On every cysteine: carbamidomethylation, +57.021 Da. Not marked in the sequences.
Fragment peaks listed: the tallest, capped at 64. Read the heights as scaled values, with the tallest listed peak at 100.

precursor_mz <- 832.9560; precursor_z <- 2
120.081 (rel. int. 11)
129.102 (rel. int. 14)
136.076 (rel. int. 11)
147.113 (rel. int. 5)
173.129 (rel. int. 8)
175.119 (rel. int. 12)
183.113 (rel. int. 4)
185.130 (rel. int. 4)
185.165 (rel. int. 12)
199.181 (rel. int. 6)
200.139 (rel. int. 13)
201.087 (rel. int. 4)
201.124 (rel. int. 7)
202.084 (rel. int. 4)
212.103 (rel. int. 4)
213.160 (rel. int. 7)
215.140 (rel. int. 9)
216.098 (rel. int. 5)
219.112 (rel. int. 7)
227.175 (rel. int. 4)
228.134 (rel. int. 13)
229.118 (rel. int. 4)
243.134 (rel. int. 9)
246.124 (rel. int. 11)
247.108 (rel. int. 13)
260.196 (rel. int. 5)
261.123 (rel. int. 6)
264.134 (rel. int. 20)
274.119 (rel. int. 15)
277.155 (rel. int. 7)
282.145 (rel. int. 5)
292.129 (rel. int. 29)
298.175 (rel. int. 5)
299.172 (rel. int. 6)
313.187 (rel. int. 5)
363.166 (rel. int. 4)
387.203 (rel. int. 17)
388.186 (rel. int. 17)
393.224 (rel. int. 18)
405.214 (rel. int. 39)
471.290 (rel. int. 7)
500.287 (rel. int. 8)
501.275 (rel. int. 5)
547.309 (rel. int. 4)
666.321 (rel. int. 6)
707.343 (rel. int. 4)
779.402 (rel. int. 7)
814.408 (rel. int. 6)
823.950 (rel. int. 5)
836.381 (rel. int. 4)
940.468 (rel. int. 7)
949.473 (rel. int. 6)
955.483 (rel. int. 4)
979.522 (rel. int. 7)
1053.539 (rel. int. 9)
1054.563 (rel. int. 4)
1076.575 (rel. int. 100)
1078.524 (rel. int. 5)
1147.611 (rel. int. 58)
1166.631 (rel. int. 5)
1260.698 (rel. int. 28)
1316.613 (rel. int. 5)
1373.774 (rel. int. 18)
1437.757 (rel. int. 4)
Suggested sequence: QYLIAPSILSADFAR [99%]
Monoisotopic mass: 1663.8934 Da
Mass error: +2.5 ppm
Explained intensity: 68%
Bond coverage: 9 of 14
Residues the ladder does not order: Q1-Y2, S7-I8, S10-D12, F13-A14
Assignments:
120.081 (rel. int. 11) <imm(F)>
129.102 (rel. int. 14) <?>
136.076 (rel. int. 11) <imm(Y)>
147.113 (rel. int. 5) <?>
173.129 (rel. int. 8) <int(SI-28)>
175.119 (rel. int. 12) <y1>
183.113 (rel. int. 4) <int(SI-18)>
185.130 (rel. int. 4) <int(IA)>
185.165 (rel. int. 12) <?>
199.181 (rel. int. 6) <int(LI-28)>
200.139 (rel. int. 13) <?>
201.087 (rel. int. 4) <?>
201.124 (rel. int. 7) <int(SI)>
202.084 (rel. int. 4) <?>
212.103 (rel. int. 4) <?>
213.160 (rel. int. 7) <?>
215.140 (rel. int. 9) <?>
216.098 (rel. int. 5) <?>
219.112 (rel. int. 7) <int(FA)>
227.175 (rel. int. 4) <int(LI)>
228.134 (rel. int. 13) <?>
229.118 (rel. int. 4) <?>
243.134 (rel. int. 9) <?>
246.124 (rel. int. 11) <?>
247.108 (rel. int. 13) <?>
260.196 (rel. int. 5) <?>
261.123 (rel. int. 6) <?>
264.134 (rel. int. 20) <a2>
274.119 (rel. int. 15) <b2-18>
277.155 (rel. int. 7) <int(YL)>
282.145 (rel. int. 5) <?>
292.129 (rel. int. 29) <b2>
298.175 (rel. int. 5) <int(PSI)>
299.172 (rel. int. 6) <?>
313.187 (rel. int. 5) <?>
363.166 (rel. int. 4) <?>
387.203 (rel. int. 17) <b3-18>
388.186 (rel. int. 17) <b3-17>
393.224 (rel. int. 18) <y3>
405.214 (rel. int. 39) <b3>
471.290 (rel. int. 7) <?>
500.287 (rel. int. 8) <b4-18>
501.275 (rel. int. 5) <b4-17>
547.309 (rel. int. 4) <?>
666.321 (rel. int. 6) <y6>
707.343 (rel. int. 4) <?>
779.402 (rel. int. 7) <y7>
814.408 (rel. int. 6) <?>
823.950 (rel. int. 5) <prec-18^2+>
836.381 (rel. int. 4) <?>
940.468 (rel. int. 7) <?>
949.473 (rel. int. 6) <?>
955.483 (rel. int. 4) <?>
979.522 (rel. int. 7) <y9>
1053.539 (rel. int. 9) <?>
1054.563 (rel. int. 4) <?>
1076.575 (rel. int. 100) <y10>
1078.524 (rel. int. 5) <?>
1147.611 (rel. int. 58) <y11>
1166.631 (rel. int. 5) <?>
1260.698 (rel. int. 28) <y12>
1316.613 (rel. int. 5) <?>
1373.774 (rel. int. 18) <y13>
1437.757 (rel. int. 4) <?>

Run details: Cleavage enzyme: trypsin. The instrument in this experiment was Q Exactive; ions were fragmented by HCD.